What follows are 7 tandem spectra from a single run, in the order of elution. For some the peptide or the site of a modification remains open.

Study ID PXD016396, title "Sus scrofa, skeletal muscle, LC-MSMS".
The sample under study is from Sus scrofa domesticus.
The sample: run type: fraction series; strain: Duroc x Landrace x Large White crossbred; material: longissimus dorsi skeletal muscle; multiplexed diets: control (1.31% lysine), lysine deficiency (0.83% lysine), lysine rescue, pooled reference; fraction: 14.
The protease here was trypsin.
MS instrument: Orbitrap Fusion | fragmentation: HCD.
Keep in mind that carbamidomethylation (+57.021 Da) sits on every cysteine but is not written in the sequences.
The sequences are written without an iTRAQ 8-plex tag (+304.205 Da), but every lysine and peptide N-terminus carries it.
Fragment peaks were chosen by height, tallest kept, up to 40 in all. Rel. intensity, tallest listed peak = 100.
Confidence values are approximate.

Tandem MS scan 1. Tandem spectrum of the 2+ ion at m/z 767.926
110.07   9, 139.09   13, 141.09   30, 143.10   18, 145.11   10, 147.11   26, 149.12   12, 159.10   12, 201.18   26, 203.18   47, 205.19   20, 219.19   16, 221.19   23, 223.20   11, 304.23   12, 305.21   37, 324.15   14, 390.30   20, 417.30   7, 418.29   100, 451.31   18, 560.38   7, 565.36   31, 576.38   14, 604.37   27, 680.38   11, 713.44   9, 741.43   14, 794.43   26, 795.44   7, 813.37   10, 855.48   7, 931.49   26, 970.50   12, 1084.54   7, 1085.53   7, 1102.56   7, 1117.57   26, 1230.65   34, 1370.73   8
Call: IWHNDNK 99%
Matched peaks:
mz,ion
110.07,imm H
324.15,int. WH
390.30,a1
418.29,b1
451.31,y1
565.36,y2
576.38,a2
604.37,b2
680.38,y3
713.44,a3
741.43,b3
794.43,y4
855.48,b4
931.49,y5
970.50,b5
1084.54,b6
1117.57,y6

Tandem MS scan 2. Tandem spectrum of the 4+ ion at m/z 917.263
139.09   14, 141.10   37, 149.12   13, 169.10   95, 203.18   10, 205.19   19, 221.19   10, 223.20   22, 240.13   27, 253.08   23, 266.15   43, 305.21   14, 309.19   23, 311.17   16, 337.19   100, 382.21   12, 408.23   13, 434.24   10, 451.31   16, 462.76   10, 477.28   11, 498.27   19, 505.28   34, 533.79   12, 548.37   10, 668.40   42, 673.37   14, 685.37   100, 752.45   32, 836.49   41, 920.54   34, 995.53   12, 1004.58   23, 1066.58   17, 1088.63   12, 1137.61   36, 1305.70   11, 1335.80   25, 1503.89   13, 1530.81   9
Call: KDLLQPEAAVALLEAQAGTGHIIDPATSAR with an M+1 precursor 55%; something else 45%
Matched peaks:
mz,ion
434.24,y4
505.28,y5
1137.61,y11

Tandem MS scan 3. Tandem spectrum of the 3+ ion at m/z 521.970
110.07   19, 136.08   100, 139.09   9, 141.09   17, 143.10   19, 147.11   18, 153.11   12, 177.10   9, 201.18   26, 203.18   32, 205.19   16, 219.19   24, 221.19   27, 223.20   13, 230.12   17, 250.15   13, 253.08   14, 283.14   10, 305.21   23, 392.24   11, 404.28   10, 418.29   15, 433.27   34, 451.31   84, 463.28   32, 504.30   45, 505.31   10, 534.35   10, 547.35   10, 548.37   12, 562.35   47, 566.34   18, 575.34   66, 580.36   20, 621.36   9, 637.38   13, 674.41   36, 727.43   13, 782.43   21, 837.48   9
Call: QAAVYFEK 99%
Matched peaks:
mz,ion
136.08,imm Y
433.27,b1
451.31,y1
504.30,b2
547.35,a3
562.35,y2-H2O
575.34,b3
580.36,y2
674.41,b4
727.43,y3
837.48,b5

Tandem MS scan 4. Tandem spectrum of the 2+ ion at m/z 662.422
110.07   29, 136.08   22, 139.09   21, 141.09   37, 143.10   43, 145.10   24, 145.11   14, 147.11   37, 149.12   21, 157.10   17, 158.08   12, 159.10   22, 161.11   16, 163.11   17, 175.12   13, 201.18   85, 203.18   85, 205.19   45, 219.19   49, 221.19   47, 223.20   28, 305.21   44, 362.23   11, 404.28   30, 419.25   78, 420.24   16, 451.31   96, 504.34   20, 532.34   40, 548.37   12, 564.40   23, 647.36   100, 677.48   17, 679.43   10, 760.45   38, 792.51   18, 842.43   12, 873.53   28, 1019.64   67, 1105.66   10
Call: GGLDLLK 90%
Matched peaks:
mz,ion
362.23,b1
419.25,b2
451.31,y1
504.34,a3
532.34,b3
564.40,y2
647.36,b4
677.48,y3
760.45,b5
792.51,y4
873.53,b6

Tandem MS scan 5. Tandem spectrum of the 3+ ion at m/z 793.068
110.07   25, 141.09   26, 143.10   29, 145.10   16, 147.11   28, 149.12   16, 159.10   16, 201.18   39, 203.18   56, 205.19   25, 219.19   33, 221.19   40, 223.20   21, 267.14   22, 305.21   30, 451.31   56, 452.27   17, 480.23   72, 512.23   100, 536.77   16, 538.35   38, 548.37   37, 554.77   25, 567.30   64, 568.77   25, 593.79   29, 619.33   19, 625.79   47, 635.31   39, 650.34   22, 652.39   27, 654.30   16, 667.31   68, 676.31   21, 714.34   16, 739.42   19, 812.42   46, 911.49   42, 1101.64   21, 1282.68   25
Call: FDM(+15.99)HGDINTIVCNSK with an M+2 precursor 99%
Matched peaks:
mz,ion
110.07,imm H
451.31,y1
512.23,b6++
538.35,y2
567.30,b2
568.77,b7++
625.79,b8++
650.34,b3-CH4SO
652.39,y3
667.31,b9-H2O++
676.31,b9++
714.34,b3
812.42,y4
911.49,y5

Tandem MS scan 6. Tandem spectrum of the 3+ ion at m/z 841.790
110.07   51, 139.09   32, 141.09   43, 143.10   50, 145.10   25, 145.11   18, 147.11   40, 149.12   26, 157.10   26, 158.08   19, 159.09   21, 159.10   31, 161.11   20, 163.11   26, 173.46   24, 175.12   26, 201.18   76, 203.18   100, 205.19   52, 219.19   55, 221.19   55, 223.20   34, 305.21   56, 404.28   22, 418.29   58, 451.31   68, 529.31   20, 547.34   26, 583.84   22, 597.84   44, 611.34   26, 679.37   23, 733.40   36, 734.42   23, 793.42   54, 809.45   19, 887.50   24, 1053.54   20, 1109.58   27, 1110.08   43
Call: LEADVSGRPPPTMEWTK with an M+1 precursor 45%; something else 55%
Matched peaks:
mz,ion
159.09,imm W
418.29,b1
451.31,y1
547.34,b2
733.40,b4
793.42,y11-H2O++

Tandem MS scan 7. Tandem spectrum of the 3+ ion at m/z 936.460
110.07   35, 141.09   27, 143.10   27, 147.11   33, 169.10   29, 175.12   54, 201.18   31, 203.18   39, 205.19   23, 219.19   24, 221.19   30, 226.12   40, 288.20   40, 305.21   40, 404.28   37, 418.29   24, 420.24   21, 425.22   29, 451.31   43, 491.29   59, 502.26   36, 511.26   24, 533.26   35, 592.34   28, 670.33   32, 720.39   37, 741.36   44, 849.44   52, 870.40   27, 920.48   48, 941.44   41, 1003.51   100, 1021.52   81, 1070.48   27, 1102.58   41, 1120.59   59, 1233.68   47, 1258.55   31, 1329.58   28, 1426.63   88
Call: WTQEATVLFPAGMEAEAHGVSDR with an M+1 precursor 99%
Matched peaks:
mz,ion
110.07,imm H
169.10,int. PA
175.12,y1
226.12,int. PAG
491.29,b1
533.26,y5
592.34,b2
670.33,y6
720.39,b3
741.36,y7
849.44,b4
870.40,y8
920.48,b5
941.44,y9
1003.51,b6-H2O
1021.52,b6
1070.48,y10
1102.58,b7-H2O
1120.59,b7
1233.68,b8
1258.55,y12
1329.58,y13
1426.63,y14